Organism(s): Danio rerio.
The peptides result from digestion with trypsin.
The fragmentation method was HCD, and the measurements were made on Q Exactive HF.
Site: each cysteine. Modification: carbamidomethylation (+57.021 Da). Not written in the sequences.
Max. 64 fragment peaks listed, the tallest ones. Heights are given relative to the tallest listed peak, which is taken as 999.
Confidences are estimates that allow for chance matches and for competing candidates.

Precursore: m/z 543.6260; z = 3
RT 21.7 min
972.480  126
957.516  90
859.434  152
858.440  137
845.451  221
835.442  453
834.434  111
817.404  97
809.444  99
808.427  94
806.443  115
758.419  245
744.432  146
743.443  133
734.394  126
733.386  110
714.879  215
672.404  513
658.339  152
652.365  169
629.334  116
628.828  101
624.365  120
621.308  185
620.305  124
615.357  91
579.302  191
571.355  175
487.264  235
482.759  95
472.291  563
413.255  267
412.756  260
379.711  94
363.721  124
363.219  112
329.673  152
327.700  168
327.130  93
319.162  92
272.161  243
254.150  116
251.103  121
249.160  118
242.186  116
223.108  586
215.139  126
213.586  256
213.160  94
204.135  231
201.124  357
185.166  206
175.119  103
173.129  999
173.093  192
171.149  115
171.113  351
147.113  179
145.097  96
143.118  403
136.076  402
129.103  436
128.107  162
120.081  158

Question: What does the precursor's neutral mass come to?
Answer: 1627.856 Da [(m/z − 1.00728) × 3].

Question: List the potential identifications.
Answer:
1. SITAVAEVNEKPNTR - 98%

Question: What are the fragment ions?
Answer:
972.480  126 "unknown"
957.516  90 "y8"
859.434  152 "unknown"
858.440  137 "y7"
845.451  221 "unknown"
835.442  453 "unknown"
834.434  111 "unknown"
817.404  97 "unknown"
809.444  99 "unknown"
808.427  94 "unknown"
806.443  115 "unknown"
758.419  245 "unknown"
744.432  146 "unknown"
743.443  133 "unknown"
734.394  126 "unknown"
733.386  110 "unknown"
714.879  215 "y13++"
672.404  513 "unknown"
658.339  152 "unknown"
652.365  169 "unknown"
629.334  116 "unknown"
628.828  101 "unknown"
624.365  120 "unknown"
621.308  185 "unknown"
620.305  124 "unknown"
615.357  91 "y5"
579.302  191 "y10++"
571.355  175 "unknown"
487.264  235 "y4"
482.759  95 "unknown"
472.291  563 "unknown"
413.255  267 "unknown"
412.756  260 "unknown"
379.711  94 "unknown"
363.721  124 "unknown"
363.219  112 "unknown"
329.673  152 "unknown"
327.700  168 "unknown"
327.130  93 "unknown"
319.162  92 "unknown"
272.161  243 "unknown"
254.150  116 "unknown"
251.103  121 "unknown"
249.160  118 "unknown"
242.186  116 "unknown"
223.108  586 "unknown"
215.139  126 "unknown"
213.586  256 "unknown"
213.160  94 "unknown"
204.135  231 "unknown"
201.124  357 "b2"
185.166  206 "unknown"
175.119  103 "y1"
173.129  999 "a2"
173.093  192 "unknown"
171.149  115 "unknown"
171.113  351 "unknown"
147.113  179 "unknown"
145.097  96 "unknown"
143.118  403 "unknown"
136.076  402 "unknown"
129.103  436 "unknown"
128.107  162 "unknown"
120.081  158 "unknown"

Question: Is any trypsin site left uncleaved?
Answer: None.